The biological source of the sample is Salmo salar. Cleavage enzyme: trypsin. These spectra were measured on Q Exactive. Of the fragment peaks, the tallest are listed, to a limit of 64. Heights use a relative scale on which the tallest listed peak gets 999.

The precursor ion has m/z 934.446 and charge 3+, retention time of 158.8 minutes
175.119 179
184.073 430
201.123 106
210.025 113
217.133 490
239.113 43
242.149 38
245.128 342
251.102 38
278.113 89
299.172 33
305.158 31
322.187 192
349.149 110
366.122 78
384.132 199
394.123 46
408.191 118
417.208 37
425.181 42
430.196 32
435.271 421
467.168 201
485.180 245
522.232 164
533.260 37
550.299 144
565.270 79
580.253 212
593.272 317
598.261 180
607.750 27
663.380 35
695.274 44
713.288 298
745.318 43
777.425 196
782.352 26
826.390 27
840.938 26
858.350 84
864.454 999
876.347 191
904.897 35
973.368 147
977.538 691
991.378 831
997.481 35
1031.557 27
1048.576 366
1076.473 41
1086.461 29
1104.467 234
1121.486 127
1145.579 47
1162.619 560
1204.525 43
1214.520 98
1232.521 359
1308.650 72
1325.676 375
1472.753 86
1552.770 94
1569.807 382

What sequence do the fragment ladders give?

The neutral mass of the precursor (m/z 934.446, 3+) is 2800.316 Da.

With water plus a proton (19.018) as the starting point, the y ladder from the C-terminus reads:
y1 175.119: +156.101 = R
y2 322.187: +147.068 = F
y3 435.271: +113.084 = L/I
y4 550.299: +115.028 = D
y5 663.380: +113.081 = L/I
y6 777.425: +114.045 = N
y7 864.454: +87.029 = S
y8 977.538: +113.084 = L/I
y9 1048.576: +71.038 = A
y10 1162.619: +114.043 = N
y11 1325.676: +163.057 = Y
y12 1472.753: +147.077 = F
y13 1569.807: +97.054 = P
Final y -> MH+: 1231.52 = a gap, left open

With a proton (1.007) as the starting point, the b ladder from the N-terminus reads:
b? 384.132: +383.125 = a gap, left open
b? 485.180: +101.048 = T
b? 598.261: +113.081 = L/I
b? 713.288: +115.027 = D
b? 876.347: +163.059 = Y
b? 991.378: +115.031 = D
b? 1104.467: +113.089 = L/I
b? 1232.521: +128.054 = Q

From these steps alone: <gap 383.125>TLDYDLQPFYNALSNLDLFR. Each L may be isoleucine.

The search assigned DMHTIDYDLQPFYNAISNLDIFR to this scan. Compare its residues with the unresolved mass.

DMH accounts for the 383.125 gap (calc. 383.126).
Total: 2800.317 Da calculated, 2800.316 Da from the precursor.

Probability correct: 0.99
Identified fragments:
175.119,y1
322.187,y2
435.271,y3
550.299,y4
663.380,y5
777.425,y6
864.454,y7
977.538,y8
1048.576,y9
1162.619,y10
1325.676,y11
1472.753,y12
1569.807,y13
384.132,b3
485.180,b4
598.261,b5
713.288,b6
876.347,b7
991.378,b8
1104.467,b9
1232.521,b10
305.158,y2-NH3
1031.557,y9-NH3
1145.579,y10-NH3
1308.650,y11-NH3
1552.770,y13-NH3
366.122,b3-H2O
467.168,b4-H2O
580.253,b5-H2O
695.274,b6-H2O
858.350,b7-H2O
973.368,b8-H2O
1086.461,b9-H2O
1214.520,b10-H2O
1076.473,a9
1204.525,a10
201.123,int(IS)
217.133,int(PF-CO)
239.113,int(HT)
242.149,int(LQ)
245.128,int(PF)
278.113,int(YN)
299.172,int(NAI)
349.149,int(YNA)
394.123,int(DYD)
408.191,int(PFY)
425.181,int(FYN)
522.232,int(PFYN)
593.272,int(PFYNA)